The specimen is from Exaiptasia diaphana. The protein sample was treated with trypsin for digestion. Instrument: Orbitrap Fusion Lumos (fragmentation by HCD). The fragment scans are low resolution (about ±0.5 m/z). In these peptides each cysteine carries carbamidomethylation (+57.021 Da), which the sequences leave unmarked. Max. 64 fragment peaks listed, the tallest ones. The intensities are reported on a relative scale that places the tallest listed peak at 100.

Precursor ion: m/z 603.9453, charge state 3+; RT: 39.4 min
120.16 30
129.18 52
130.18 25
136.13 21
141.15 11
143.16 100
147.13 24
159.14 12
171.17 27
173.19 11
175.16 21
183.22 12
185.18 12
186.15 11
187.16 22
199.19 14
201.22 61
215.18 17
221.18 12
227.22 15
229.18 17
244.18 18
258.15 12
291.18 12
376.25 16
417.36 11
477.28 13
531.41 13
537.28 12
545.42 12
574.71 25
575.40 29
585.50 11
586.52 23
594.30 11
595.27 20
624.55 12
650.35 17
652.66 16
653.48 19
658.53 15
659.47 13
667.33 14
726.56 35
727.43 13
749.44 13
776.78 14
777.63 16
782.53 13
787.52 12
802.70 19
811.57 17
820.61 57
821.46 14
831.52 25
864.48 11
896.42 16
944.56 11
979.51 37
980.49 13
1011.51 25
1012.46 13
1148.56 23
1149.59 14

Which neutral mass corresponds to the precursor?
It comes to 1808.814 Da, via (m/z − 1.00728) × 3.

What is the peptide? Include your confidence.
GLSTFGVHDTGTCWGSK, confident, 99%

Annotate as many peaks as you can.
120.16 F immonium | 129.18 y1-H2O | 143.16 a2 | 147.13 y1 | 159.14 W immonium | 171.17 b2 | 258.15 b3 | 291.18 y3 | 477.28 y4 | 545.42 b6-H2O | 574.71 y10++ | 624.55 y11++ | 658.53 b13-H2O++ | 667.33 b13++ | 726.56 y13++ | 776.78 y14++ | 820.61 y15++ | 896.42 y8 | 1011.51 y9 | 1012.46 y9 M+1 | 1148.56 y10 | 1149.59 y10 M+1

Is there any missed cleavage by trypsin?
No, none.

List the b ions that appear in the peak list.
b2, b3 and b13.